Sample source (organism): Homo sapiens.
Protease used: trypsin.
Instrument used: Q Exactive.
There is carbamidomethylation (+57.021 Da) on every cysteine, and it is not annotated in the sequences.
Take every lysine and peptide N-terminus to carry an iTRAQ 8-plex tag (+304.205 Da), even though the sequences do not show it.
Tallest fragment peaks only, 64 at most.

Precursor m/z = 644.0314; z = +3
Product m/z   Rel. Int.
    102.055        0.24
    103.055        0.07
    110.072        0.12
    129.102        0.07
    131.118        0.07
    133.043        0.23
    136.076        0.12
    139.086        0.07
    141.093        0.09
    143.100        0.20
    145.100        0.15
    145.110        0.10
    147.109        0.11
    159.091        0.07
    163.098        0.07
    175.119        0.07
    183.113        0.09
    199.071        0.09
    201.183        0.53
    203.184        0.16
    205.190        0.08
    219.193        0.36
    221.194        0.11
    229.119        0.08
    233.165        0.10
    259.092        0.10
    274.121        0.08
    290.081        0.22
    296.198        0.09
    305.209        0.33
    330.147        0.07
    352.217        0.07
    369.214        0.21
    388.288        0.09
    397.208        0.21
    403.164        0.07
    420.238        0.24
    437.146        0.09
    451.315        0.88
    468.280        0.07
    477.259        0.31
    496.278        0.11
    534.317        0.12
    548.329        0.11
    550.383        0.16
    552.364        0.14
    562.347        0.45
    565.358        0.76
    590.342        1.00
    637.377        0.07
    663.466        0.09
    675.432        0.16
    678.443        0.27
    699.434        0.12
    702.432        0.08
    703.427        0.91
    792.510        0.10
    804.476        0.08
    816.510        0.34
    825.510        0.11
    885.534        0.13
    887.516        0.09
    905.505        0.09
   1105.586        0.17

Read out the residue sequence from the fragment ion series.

The precursor at m/z 644.0314, charge 3+, has a neutral mass of 1929.072 Da.

Series: y; read from: C-terminus; start: water plus a proton (19.018):
y1 451.315: +432.297 = K(+304.21)
y2 565.358: +114.043 = N
y3 678.443: +113.085 = L/I
y4 825.510: +147.067 = F
Step from the last y ion to MH+: 1104.57 = an open gap

Starting from a proton (1.007), the b series reads from the N-terminus:
b1 420.238: +419.231 = D with the terminal +304.21
b2 477.259: +57.021 = G
b3 590.342: +113.083 = L/I
b4 703.427: +113.085 = L/I
b5 816.510: +113.083 = L/I
b7 1105.586: +289.076 = a gap that fits C(+57.02) + E (order open)

Sequence with mass gaps: DGLLL<289.076>FLNK. Any L could be I.

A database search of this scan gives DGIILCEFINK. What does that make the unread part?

Gap 289.076 -> C(cam)E (289.073)
Total: 1929.085 Da calculated, 1929.072 Da from the precursor.

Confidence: high
Peak annotations: 451.315 y(1), 565.358 y(2), 678.443 y(3), 825.510 y(4), 420.238 b(1), 477.259 b(2), 590.342 b(3), 703.427 b(4), 816.510 b(5), 1105.586 b(7), 548.329 y(2)-NH3, 562.347 a(3), 675.432 a(4), 274.121 internal LC, 290.081 internal CE, 403.164 internal LCE, 437.146 internal CEF, 102.055 imm E, 133.043 imm C(cam), 305.209 intact tag